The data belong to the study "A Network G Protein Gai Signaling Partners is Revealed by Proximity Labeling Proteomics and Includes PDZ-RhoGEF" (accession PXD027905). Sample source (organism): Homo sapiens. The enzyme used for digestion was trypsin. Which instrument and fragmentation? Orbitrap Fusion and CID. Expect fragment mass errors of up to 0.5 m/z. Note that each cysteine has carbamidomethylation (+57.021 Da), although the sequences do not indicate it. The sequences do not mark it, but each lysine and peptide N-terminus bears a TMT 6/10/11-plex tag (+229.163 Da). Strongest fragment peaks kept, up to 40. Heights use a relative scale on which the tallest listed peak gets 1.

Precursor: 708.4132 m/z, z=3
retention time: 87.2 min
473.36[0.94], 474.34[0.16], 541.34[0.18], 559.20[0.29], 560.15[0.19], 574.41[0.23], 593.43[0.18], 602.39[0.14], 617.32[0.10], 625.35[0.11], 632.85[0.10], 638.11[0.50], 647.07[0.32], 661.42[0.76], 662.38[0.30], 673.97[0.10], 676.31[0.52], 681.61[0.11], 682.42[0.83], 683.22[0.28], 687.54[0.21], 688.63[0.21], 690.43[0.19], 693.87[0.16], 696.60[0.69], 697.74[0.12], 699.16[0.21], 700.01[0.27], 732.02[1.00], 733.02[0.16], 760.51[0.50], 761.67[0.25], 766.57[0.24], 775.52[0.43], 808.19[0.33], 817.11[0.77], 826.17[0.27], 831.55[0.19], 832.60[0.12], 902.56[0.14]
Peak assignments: {"473.36": "y2 +PK", "574.41": "y3 +T", "661.42": "y4 +S", "760.51": "y5 +V", "831.55": "y6 +A", "902.56": "y7 +A", "541.34": "b3 +LVV", "647.07": "b11++", "682.42": "b12++ +A", "732.02": "b13++ +V", "775.52": "b14++ +S", "826.17": "b15++ +T", "602.39": "b10-H2O++", "766.57": "b14-H2O++", "474.34": "y2 isotope", "662.38": "y4 isotope", "761.67": "y5 isotope", "832.60": "y6 isotope"}
Peptide call: LVVPTHGNSSAAVSTPK [99%]
Mass error: +1.2 ppm
Intensity explained: 55%
Backbone bonds with an ion: 7 of 16
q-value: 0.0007
Observed mass: 2122.218 Da
Order not shown by the fragments: L1-V3, P4-S10, P16-K17